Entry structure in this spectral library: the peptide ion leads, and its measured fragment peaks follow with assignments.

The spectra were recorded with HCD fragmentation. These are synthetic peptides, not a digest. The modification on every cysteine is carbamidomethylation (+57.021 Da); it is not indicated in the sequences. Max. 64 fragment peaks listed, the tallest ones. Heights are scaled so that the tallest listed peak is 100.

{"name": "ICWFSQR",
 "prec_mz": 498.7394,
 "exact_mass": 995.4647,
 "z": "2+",
 "mz_values": [120.081, 131.118, 147.113, 157.134, 159.092, 175.119, 185.165, 213.159, 246.127, 257.095, 274.122, 288.133, 303.177, 319.122, 347.117, 353.668, 362.183, 369.192, 369.238, 384.237, 390.209, 433.191, 441.767, 442.197, 460.201, 477.962, 490.227, 537.278, 577.330, 604.812, 605.312, 671.371, 684.427, 689.863, 690.363, 699.909, 706.330, 723.357, 784.457, 876.395, 883.387],
 "intensity_values": [3, 11, 1, 2, 3, 3, 1, 1, 11, 10, 45, 1, 1, 2, 3, 2, 1, 3, 1, 1, 10, 2, 1, 27, 4, 1, 1, 25, 3, 1, 2, 1, 1, 2, 5, 1, 2, 100, 2, 1, 27],
 "ion": ["F immonium", "", "", "", "W immonium", "y1", "", "", "a2", "", "b2", "", "y2", "int(CW-CO)", "int(CW)", "y5-NH3^2", "y5^2", "", "", "", "y3", "y6-H2O^2", "", "y6^2", "b3", "", "parent-NH3^2", "y4", "", "", "", "", "", "", "", "", "y5-NH3", "y5", "", "", "y6"]}
ID confidence: near certain